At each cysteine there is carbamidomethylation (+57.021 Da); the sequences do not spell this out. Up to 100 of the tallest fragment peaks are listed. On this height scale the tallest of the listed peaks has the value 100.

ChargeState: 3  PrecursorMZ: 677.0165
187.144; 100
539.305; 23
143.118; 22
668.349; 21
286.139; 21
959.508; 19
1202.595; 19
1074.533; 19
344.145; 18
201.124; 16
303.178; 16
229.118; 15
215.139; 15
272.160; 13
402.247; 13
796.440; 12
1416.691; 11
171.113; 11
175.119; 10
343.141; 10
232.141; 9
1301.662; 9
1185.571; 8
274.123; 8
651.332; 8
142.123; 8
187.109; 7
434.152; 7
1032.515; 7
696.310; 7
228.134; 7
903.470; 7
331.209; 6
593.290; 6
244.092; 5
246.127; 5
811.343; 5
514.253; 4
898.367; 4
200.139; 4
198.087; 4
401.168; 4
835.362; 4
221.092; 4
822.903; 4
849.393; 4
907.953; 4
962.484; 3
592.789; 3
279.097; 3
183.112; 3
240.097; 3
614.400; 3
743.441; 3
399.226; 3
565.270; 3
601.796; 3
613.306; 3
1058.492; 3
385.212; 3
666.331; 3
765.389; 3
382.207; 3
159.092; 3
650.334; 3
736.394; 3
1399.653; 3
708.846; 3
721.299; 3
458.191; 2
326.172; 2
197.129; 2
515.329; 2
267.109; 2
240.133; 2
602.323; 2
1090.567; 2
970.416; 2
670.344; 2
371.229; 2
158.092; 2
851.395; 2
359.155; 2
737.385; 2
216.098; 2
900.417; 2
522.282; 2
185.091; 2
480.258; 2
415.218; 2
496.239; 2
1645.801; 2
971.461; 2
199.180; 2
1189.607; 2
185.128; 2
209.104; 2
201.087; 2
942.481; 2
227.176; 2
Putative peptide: TIGIDLDVQDYKEHAVGR
Estimated probability: 99%
Elemental formula: C88H141N25O30
Calculated monoisotopic mass: 2028.0276 Da
Precursor mass error: +0.0 ppm
From protein: 2-isopropylmalate synthase (MMYC01_210657, A0A175VP16)
Location: 516-533
Peak assignments:
y1 175.119
y2 232.141
y3 331.209
y4 402.247
y5 539.305
y6 668.349
y7 796.440
y8 959.508
y8++ 480.258
y9 1074.533
y10 1202.595
y10++ 601.796
y11 1301.662
y11++ 651.332
y12 1416.691
y12++ 708.846
y13++ 765.389
y14++ 822.903
y16++ 907.953
b2 215.139
b3 272.160
y1-NH3 158.092
y5-NH3 522.282
y6-H2O 650.334
y8-NH3 942.481
y10-NH3 1185.571
y10-H2O++ 592.789
y10-NH3++ 593.290
y12-NH3 1399.653
b2-H2O 197.129
a2 187.144
int. IG-CO 143.118
int. IG 171.113
int. VQ-CO 200.139
int. ID-CO 201.124
int. HA 209.104
int. QD-CO 216.098
int. VQ 228.134
int. ID 229.118
int. QD 244.092
int. EH 267.109
int. DY 279.097
int. GID 286.139
int. DLD 344.145
int. IGID 399.226
int. DVQD 458.191

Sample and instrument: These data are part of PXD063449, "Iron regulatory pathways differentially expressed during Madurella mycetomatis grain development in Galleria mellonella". The sample comes from Madurella mycetomatis. Sample conditions: strain: MM55; material: mycelia; treatment: iron limitation; time: 7 days; medium: iron-deplete yeast nitrogen base with glucose and glutamine, pH 6.5; extract: SDS lysate, FASP tryptic digest. Cleavage enzyme: trypsin. Precursors were fragmented using HCD; instrument: Q Exactive.